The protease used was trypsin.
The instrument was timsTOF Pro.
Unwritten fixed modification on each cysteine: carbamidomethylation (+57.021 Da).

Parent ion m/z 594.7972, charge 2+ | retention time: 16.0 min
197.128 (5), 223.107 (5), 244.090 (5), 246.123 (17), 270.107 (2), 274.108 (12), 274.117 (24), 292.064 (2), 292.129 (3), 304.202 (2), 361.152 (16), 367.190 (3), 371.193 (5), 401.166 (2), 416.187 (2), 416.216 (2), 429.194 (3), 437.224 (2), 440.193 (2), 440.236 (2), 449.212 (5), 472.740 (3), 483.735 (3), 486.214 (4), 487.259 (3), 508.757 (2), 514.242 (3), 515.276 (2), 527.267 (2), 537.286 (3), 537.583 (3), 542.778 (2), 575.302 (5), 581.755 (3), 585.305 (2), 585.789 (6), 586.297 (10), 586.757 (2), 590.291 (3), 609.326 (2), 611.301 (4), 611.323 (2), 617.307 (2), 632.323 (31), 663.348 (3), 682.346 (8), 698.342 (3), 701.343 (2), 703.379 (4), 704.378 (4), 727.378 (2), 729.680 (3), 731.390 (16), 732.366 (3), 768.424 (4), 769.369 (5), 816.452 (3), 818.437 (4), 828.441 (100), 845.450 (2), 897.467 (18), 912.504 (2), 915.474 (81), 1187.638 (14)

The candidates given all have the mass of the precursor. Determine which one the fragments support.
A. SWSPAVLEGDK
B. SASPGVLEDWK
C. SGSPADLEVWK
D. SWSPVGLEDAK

SWSPVGLEDAK, candidate D. Ion matches (b and y): 5 for A, 0 for B, 0 for C and 8 for D.

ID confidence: 99%
Assignments: internal-PV = 197.128; a_2 = 246.123; b_2 = 274.117; b_3 = 361.152; internal-LEDA = 429.194; b_4-H2O = 440.193; y_5 = 575.302; precursor-H2O(2+) = 585.789; internal-PVGLED = 611.301; y_6 = 632.323; b_7 = 727.378; y_7 = 731.390; y_8 = 828.441; y_9-H2O = 897.467; y_9 = 915.474